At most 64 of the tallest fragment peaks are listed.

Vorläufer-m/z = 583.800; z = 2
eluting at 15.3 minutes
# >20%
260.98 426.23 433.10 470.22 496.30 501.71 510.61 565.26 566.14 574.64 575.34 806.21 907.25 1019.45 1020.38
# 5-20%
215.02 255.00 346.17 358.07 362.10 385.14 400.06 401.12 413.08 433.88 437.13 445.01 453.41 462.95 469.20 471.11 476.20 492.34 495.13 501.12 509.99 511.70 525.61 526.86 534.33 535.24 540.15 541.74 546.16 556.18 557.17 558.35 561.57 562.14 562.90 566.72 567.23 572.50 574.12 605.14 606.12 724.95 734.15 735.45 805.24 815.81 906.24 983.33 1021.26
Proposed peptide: LAKEYEATLE
Conf.: 99%
Could also be: none in contention
PTMs: none
Elemental formula: C52H83N11O19
Explained intensity: 20%
Backbone bonds with an ion: 5 of 9
From protein: Albumin (ALB, P02769)
Observed mass: 1165.585 Da
Termini: one end was not made by the enzyme
Fragment annotation: 260.98 (y(2)), 362.10 (y(3)), 433.10 (y(4)), 510.61 (b(9) 2+), 562.14 (y(5)), 574.64 (precursor-H2O 2+), 605.14 (b(5)), 734.15 (b(6)), 805.24 (b(7)), 906.24 (b(8)), 1019.45 (b(9))

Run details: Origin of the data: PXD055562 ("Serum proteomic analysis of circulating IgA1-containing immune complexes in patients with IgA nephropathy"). Source organism: Homo sapiens. Digestion enzyme: trypsin. Data were collected on LTQ Orbitrap Velos. Low-resolution MS/MS; allow 0.5 m/z on fragment masses.